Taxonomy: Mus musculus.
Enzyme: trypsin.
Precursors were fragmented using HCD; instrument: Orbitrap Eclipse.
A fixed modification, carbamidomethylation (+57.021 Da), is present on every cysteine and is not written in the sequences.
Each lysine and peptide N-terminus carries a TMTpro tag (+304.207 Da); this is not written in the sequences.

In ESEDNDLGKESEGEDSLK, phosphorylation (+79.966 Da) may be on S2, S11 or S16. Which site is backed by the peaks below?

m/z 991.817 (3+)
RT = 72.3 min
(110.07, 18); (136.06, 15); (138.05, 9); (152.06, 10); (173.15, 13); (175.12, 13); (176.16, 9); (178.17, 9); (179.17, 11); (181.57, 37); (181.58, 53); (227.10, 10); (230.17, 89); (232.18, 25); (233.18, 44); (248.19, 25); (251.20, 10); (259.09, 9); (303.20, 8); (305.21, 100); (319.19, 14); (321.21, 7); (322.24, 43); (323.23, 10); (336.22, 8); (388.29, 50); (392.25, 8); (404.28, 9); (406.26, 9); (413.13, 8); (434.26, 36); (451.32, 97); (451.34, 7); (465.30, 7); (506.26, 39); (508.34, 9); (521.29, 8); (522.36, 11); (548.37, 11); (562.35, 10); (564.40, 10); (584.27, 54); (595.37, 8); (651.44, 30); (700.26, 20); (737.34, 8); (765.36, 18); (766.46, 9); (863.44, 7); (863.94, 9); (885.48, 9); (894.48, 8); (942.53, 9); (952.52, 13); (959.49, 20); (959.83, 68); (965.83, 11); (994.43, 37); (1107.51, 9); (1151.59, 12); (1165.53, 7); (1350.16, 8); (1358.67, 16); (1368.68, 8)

The modification must be on S11, not on S16, to fit y3 at 651.44, y4 at 766.46 and y6 at 952.52. Putting the modification on S11 matches b4 at 765.36, b6 at 994.43 and b7 at 1107.51; putting it on S2 does not. Position of the modification: S11. Written out: ESEDNDLGKES[Phospho]EGEDSLK.

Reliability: confident, 99%
Ions assigned: y1 at 451.32, y2 at 564.40, y3 at 651.44, y4 at 766.46, y6 at 952.52, b1 at 434.26, b2 at 521.29, b4 at 765.36, b6 at 994.43, b7 at 1107.51, b10²⁺ at 863.44, a1 at 406.26, whole tag at 305.21, b10²⁺ M+1 at 863.94